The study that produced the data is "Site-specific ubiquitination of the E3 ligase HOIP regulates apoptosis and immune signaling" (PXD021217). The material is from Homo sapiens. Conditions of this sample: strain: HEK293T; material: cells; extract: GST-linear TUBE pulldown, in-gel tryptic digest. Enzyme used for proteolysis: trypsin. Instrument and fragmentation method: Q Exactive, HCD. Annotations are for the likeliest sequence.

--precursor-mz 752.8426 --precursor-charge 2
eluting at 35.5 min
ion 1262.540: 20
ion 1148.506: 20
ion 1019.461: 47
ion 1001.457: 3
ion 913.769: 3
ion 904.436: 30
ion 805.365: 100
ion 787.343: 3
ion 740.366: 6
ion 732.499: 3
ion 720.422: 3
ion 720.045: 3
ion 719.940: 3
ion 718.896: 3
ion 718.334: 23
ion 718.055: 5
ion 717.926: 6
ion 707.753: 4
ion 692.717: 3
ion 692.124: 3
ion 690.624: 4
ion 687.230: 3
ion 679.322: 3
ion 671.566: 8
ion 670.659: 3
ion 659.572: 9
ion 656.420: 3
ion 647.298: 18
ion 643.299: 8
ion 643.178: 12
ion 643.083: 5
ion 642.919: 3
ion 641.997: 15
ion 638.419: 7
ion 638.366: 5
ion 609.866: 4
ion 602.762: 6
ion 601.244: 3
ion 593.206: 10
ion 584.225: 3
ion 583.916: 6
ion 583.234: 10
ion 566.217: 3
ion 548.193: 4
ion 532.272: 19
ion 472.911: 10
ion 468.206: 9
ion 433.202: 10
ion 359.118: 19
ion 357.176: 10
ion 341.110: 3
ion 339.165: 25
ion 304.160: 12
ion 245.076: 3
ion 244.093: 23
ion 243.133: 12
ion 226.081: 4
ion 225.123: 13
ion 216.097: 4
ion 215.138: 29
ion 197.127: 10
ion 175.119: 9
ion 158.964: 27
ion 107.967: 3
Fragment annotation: y1 +R = 175.119, y2 +E = 304.160, y3 +E = 433.202, y4 +V = 532.272, y5 +D = 647.298, y6 +A = 718.334, y7 +S = 805.365, y8 +V = 904.436, y9 +D = 1019.461, y10 +E = 1148.506, y11 +N = 1262.540, b2 +EL = 243.133, b3 +N = 357.176, b5 +ED = 601.244, b7 +VS = 787.343, y9-H2O = 1001.457, b2-H2O = 225.123, b3-H2O = 339.165, b4-H2O = 468.206, b5-H2O = 583.234, b5-NH3 = 584.225, a2 = 215.138, NE-CO internal = 216.097, NE-H2O internal = 226.081, NE internal = 244.093, ED internal = 245.076, NED-H2O internal = 341.110, NED internal = 359.118
Candidate sequences: {"ELNEDVSADVEER": "99%"}
PTMs: none
Precursor mass error: +1.2 ppm
Matched intensity: 69%
Neutral mass: 1503.671 Da
Stretches of unproven order: E1-L2